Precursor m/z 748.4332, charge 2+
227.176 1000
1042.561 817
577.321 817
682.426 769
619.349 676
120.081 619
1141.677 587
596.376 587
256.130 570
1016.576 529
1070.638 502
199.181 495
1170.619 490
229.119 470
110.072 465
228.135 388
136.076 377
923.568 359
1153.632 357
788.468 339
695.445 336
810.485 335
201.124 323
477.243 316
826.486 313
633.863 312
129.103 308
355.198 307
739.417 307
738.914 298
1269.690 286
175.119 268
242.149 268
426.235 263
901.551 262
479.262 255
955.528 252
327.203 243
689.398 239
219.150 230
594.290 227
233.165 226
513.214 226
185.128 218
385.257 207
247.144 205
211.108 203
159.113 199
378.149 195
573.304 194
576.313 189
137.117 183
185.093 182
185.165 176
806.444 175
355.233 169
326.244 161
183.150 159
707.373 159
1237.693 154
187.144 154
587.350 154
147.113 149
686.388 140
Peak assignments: 120.081 -> immonium F, 175.119 -> y1, 185.093 -> b2, 228.135 -> a3, 242.149 -> AVA internal, 256.130 -> b3, 327.203 -> a4, 355.198 -> b4, 385.257 -> y3, 426.235 -> b5, 573.304 -> b6, 682.426 -> y6, 686.388 -> b7, 810.485 -> y7, 923.568 -> y8, 1070.638 -> y9, 1141.677 -> y10
Peptide candidates:
1) SPAVAFLQPSIPLR	90%
Precursor mass error: -2.7 ppm
Intensity explained: 29%
Bonds covered: 9 of 13
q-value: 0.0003
Order not shown by the fragments: S1-P2, P9-I11, P12-L13

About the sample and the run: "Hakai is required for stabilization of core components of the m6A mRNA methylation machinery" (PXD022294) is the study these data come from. The sample was prepared from Drosophila melanogaster. The sample: strain: S2R+; material: cells; silac mix: Hakai knockdown (heavy) vs lacZ control knockdown (light), forward. For digestion, trypsin was used. Spectra were acquired by HCD fragmentation; the instrument was Q Exactive Plus.